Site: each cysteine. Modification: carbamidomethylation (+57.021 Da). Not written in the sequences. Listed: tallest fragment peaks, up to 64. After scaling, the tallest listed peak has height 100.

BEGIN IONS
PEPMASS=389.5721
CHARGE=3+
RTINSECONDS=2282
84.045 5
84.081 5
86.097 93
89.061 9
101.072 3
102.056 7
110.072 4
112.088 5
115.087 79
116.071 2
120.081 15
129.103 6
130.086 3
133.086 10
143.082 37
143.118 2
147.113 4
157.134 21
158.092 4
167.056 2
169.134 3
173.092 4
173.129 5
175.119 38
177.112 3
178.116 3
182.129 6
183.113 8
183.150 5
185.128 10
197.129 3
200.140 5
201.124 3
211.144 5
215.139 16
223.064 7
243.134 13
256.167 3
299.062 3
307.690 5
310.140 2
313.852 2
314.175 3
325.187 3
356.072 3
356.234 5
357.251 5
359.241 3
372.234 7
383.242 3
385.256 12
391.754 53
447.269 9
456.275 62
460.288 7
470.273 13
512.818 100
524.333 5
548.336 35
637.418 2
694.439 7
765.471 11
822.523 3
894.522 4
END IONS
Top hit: AALEAGIRPIR 99%
Modifications: none; Molecular formula: C51H91N17O14; Monoisotopic mass: 1165.6931 Da; Mass error: +1.1 ppm; Share of listed intensity explained: 79%; Backbone bonds with an ion: 7 of 10; Source protein: Class B acid phosphatase (Pden_4654, A1BB21); Protein's organism: Paracoccus denitrificans; Observed mass: 1165.694 Da; Stretches of unproven order: G6-R8, P9-I10
Annotation:
- 175.119: y1
- 385.256: y3
- 356.234: y6^2
- 391.754: y7^2
- 456.275: y8^2
- 512.818: y9^2
- 548.336: y10^2
- 143.082: b2
- 256.167: b3
- 158.092: y1-NH3
- 524.333: y4-NH3
- 637.418: y5-NH3
- 694.439: y6-NH3
- 765.471: y7-NH3
- 383.242: y7-NH3^2
- 894.522: y8-NH3
- 447.269: y8-H2O^2
- 115.087: a2
- 157.134: internal AL-CO
- 183.150: internal PI-CO
- 185.128: internal AL
- 211.144: internal PI
- 215.139: internal LE-CO
- 243.134: internal LE
- 84.045: imm. E-H2O
- 86.097: imm. L/I
- 102.056: imm. E
- 112.088: imm. R-NH3

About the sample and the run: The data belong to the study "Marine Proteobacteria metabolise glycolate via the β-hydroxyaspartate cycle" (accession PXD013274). Material from Paracoccus denitrificans PD1222 was analysed. Digestion protease: trypsin. The instrument in this experiment was Q Exactive.